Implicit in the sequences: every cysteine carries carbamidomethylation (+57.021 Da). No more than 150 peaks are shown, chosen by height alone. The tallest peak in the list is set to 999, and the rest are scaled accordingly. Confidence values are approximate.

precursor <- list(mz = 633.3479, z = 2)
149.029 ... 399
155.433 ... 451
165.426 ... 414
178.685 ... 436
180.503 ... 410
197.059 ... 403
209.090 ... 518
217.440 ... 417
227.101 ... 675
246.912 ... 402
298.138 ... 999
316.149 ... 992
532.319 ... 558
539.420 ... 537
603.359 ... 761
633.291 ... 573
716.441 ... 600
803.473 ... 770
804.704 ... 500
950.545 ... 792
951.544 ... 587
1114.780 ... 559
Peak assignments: 298.138 b3-H2O, 316.149 b3, 950.545 y8, 803.473 y7, 603.359 y5, 227.101 b2-H2O, 716.441 y6, 951.544 y8 isotope, 532.319 y4
ID: [Acetyl]-TTAFSLAPLFR - firm, 99%
Chemical formula: C60H92N14O16
Monoisotopic mass: 1264.6816 Da
Error: -0.3 ppm
Matched intensity: 53%
Cleavages seen: 5 of 10
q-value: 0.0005
Measured neutral mass: 1264.681 Da
Order not shown by the fragments: T1-A3, P8-R11

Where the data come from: Proteolysis was carried out with trypsin. Mass spectrometer Orbitrap Fusion Lumos, fragmentation HCD.